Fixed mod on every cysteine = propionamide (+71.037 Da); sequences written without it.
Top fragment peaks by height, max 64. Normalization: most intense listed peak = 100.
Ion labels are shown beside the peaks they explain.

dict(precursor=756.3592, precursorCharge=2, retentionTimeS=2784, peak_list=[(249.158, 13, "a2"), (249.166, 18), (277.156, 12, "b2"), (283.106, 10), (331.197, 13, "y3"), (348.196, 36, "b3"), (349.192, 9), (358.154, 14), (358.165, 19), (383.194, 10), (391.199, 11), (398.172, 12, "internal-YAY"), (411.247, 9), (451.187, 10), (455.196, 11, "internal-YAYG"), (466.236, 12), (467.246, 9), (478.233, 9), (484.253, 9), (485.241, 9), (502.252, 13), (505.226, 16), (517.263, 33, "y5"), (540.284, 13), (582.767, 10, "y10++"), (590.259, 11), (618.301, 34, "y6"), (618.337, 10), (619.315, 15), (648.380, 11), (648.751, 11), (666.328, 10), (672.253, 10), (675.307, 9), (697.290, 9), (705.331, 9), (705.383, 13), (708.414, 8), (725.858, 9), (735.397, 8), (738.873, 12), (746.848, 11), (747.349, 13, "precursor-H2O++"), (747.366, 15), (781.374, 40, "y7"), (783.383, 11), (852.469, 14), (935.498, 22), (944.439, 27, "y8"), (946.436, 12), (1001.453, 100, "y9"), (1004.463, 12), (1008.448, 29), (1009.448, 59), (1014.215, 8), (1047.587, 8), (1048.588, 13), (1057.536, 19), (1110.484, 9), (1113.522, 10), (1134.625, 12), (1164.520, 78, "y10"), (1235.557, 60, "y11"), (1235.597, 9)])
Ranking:
1. LYAYGYYTGEPSK (near certain)
Formula: C72H98N14O22
Backbone bonds with an ion: 8 of 12
From protein: Glutathione S-transferase 3, mitochondrial (MGST3, O14880)
Position in protein: 99-111
Species: Homo sapiens
Precursor neutral mass: 1510.704 Da

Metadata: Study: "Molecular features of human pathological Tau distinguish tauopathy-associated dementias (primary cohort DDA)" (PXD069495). This one is from Homo sapiens. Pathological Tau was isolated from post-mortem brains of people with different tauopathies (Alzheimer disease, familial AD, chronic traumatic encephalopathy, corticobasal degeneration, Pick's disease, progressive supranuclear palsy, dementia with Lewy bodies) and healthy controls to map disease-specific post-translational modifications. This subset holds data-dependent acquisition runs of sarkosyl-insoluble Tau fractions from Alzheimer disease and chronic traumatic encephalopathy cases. Sample details: material: cerebral cortex; clinical group: chronic traumatic encephalopathy; extract: sarkosyl-insoluble fraction. The peptides result from digestion with trypsin. Spectra from timsTOF Pro.